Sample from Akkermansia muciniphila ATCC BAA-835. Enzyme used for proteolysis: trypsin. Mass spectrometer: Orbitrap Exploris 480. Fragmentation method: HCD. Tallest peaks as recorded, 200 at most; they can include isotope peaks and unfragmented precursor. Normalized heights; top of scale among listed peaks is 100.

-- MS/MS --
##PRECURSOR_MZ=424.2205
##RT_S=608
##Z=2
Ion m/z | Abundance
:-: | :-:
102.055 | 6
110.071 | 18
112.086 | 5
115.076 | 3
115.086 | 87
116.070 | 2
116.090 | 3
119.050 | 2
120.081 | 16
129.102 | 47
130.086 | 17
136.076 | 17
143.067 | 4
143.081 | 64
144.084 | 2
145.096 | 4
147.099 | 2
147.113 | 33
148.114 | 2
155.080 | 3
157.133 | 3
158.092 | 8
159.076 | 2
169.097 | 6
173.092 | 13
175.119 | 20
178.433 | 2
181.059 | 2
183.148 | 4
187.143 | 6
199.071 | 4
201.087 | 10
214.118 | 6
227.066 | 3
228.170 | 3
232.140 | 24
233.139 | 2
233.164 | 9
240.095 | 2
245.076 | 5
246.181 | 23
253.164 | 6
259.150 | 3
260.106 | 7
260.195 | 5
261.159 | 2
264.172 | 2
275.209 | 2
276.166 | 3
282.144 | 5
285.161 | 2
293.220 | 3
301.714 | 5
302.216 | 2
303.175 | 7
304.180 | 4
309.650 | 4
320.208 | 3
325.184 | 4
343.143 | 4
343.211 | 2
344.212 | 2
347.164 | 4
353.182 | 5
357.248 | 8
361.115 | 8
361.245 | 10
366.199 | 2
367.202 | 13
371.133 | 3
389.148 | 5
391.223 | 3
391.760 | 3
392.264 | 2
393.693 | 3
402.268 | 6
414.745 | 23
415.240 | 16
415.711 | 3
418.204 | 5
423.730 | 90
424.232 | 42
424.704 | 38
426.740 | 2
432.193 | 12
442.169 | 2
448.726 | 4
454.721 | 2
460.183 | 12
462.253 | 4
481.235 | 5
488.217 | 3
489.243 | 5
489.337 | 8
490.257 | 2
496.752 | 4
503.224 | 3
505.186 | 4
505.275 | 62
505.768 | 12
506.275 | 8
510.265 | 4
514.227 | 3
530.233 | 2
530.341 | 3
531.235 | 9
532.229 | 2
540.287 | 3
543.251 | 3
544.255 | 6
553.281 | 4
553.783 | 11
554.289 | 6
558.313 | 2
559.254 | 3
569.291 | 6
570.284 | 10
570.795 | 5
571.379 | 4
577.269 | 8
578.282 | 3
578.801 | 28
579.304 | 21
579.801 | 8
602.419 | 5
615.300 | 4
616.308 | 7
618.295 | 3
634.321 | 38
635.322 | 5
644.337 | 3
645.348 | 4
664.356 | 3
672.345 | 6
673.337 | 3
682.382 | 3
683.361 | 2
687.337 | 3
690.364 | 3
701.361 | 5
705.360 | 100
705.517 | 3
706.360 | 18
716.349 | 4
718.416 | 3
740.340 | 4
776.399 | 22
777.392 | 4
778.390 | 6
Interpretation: AAAECGVVK
Probability correct: 99%
PTMs: none; Formula: C35H62N10O12S; Calculated monoisotopic mass: 846.4269 Da; Error: -0.6 ppm; Bonds covered: 7 of 8; Source protein: Biopolymer transporter ExbD (Amuc_0547, B2UP15); Location: 142-150; Species: Akkermansia muciniphila; Measured neutral mass: 846.426 Da
Fragment annotation:
705.360	y7
115.086	a2
143.081	b2
505.275	y5
129.102	y1-H2O
634.321	y6
147.113	y1
246.181	y2
776.399	y8
706.360	y7 isotope
130.086	y1-NH3
173.092	internal AE-CO
201.087	internal AE
361.115	internal AECG
506.275	y5 isotope
616.308	y6-H2O
260.106	internal CGV
214.118	b3
102.055	imm(E)
402.268	y4
389.148	internal ECGV
635.322	y6 isotope
353.182	y7 2+
415.711	parent-NH3 2+
228.170	y2-H2O
116.090	a2 isotope
148.114	y1 isotope
144.084	b2 isotope